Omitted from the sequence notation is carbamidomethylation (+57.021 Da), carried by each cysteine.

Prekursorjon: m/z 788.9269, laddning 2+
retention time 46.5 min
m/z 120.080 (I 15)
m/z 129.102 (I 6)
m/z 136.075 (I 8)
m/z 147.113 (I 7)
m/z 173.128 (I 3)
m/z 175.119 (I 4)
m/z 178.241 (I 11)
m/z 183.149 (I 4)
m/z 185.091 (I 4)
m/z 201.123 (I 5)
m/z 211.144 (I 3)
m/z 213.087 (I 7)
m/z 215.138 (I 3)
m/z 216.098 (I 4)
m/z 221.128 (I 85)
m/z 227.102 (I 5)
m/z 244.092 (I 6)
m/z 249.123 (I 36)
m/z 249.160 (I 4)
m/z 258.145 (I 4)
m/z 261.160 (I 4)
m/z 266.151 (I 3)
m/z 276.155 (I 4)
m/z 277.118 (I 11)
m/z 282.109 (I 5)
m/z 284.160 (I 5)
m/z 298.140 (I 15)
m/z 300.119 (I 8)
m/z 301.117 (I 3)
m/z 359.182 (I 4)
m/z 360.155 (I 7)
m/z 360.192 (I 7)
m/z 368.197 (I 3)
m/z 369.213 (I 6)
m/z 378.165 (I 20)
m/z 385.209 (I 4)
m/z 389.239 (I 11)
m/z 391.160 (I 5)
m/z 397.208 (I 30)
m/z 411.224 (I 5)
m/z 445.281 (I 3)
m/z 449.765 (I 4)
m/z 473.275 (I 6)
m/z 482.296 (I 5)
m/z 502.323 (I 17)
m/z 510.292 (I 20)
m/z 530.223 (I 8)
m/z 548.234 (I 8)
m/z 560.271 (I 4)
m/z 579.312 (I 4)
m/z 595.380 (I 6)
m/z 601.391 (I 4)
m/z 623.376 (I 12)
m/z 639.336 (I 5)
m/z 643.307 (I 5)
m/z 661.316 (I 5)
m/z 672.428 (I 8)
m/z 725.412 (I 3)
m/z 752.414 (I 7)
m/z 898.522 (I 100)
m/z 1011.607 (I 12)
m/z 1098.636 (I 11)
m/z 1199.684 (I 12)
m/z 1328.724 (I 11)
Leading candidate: TFETSIPEAVILEK - confident, 99%
Formula: C72H117N15O24 | Theoretical neutral mass: 1575.8396 Da | Precursor error: -0.2 ppm | Intensity explained: 75% | Backbone bonds with an ion: 11 of 13 | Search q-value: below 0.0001 | Observed mass: 1575.839 Da | Order taken from the database: T1-F2, P7-E8
Annotated peaks: y1 (147.11), y2 (276.16), y3 (389.24), y4 (502.32), y5 (601.39), y6 (672.43), y8 (898.52), y8^2 (449.77), y9 (1011.61), y10 (1098.64), y11 (1199.68), y12 (1328.72), b2 (249.12), b3 (378.17), y1-H2O (129.10), y2-H2O (258.15), b3-H2O (360.16), b5-H2O (548.23), b6-H2O (661.32), a2 (221.13), int(SI-CO) (173.13), int(IP-CO) (183.15), int(SI) (201.12), int(IP) (211.14), int(PE) (227.10), int(FE) (277.12), int(PEA) (298.14), int(PEAV) (397.21), int(IPEA) (411.22), int(PEAVI) (510.29), int(PEAVIL) (623.38), Imm-F (120.08)

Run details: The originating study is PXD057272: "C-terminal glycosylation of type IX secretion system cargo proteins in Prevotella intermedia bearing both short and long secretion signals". The specimen is from Prevotella intermedia ATCC 25611 = DSM 20706. Sample conditions: strain: ATCC 25611; medium: brain-heart infusion and tryptic soy broth with hemin, vitamin K and cysteine; time: 24 h growth. The protease used was trypsin. Instrument used: Orbitrap Fusion Lumos.